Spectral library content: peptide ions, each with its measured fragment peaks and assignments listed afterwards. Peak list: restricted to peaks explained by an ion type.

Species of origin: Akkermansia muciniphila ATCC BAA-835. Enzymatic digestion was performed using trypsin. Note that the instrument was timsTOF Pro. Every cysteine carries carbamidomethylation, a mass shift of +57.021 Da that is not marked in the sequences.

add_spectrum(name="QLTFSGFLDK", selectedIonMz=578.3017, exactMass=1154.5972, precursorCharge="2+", peak_list=[(214.154, 12, "a2"), (235.104, 3, "int. FS"), (242.154, 4, "b2"), (262.138, 20, "y2"), (292.129, 4, "int. FSG"), (325.181, 2, "b3-18"), (326.170, 14, "b3-17"), (336.154, 2, "int. TFS"), (375.224, 20, "y3"), (393.174, 2, "int. TFSG"), (448.733, 3, "y8-18^2+"), (473.244, 7, "b4-17"), (522.289, 9, "y4"), (559.285, 18, "b5-18"), (560.268, 6, "b5-17"), (616.303, 8, "b6-18"), (648.333, 6, "y6-18"), (666.341, 100, "y6"), (795.400, 6, "y7-18"), (813.411, 56, "y7"), (896.447, 4, "y8-18"), (914.458, 67, "y8"), (991.482, 2, "b9-18"), (1027.546, 9, "y9")])
Probability correct: 99%

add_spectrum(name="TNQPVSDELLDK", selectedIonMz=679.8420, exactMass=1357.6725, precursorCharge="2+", peak_list=[(216.098, 15, "b2"), (243.108, 2, "int. NQ"), (262.139, 8, "y2"), (316.160, 8, "a3"), (327.129, 4, "b3-17"), (332.110, 4, "int. SDE"), (344.157, 37, "b3"), (375.220, 2, "y3"), (424.182, 2, "b4-17"), (508.269, 6, "y9^2+"), (512.284, 1, "a5"), (540.276, 9, "b5"), (563.291, 19, "y10-18^2+"), (617.348, 5, "y5"), (641.313, 6, "int. PVSDEL"), (732.374, 7, "y6"), (819.407, 40, "y7"), (918.474, 12, "y8"), (1015.529, 100, "y9"), (1143.587, 23, "y10"), (1358.673, 43, "parent")])
Probability correct: 99%

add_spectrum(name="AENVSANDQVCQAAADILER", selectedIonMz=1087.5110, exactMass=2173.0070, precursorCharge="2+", peak_list=[(304.164, 1, "y2"), (315.129, 3, "b3"), (417.243, 5, "y3"), (572.265, 2, "b6"), (645.353, 6, "y5"), (686.310, 1, "b7"), (716.391, 3, "y6"), (787.432, 3, "y7"), (801.340, 2, "b8"), (880.912, 1, "y16^2+"), (929.393, 2, "b9"), (987.458, 2, "y18^2+"), (1011.440, 1, "b10-17"), (1028.468, 1, "b10"), (1146.551, 2, "y10"), (1147.561, 2, "y10 iso1"), (2174.010, 100, "parent")])
Probability correct: 99%

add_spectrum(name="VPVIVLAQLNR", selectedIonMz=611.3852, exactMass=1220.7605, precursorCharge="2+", peak_list=[(278.183, 2, "b3-18"), (296.196, 10, "b3"), (310.210, 16, "int. PVI"), (409.280, 31, "b4"), (508.347, 17, "b5"), (522.361, 5, "int. PVIVL"), (530.304, 17, "y4"), (561.850, 49, "y10^2+"), (601.338, 44, "y5"), (621.432, 4, "b6"), (692.460, 3, "b7"), (714.423, 53, "y6"), (813.490, 51, "y7"), (820.531, 2, "b8"), (926.576, 38, "y8"), (1025.644, 6, "y9"), (1122.698, 2, "y10"), (1221.767, 100, "parent")])
Probability correct: 99%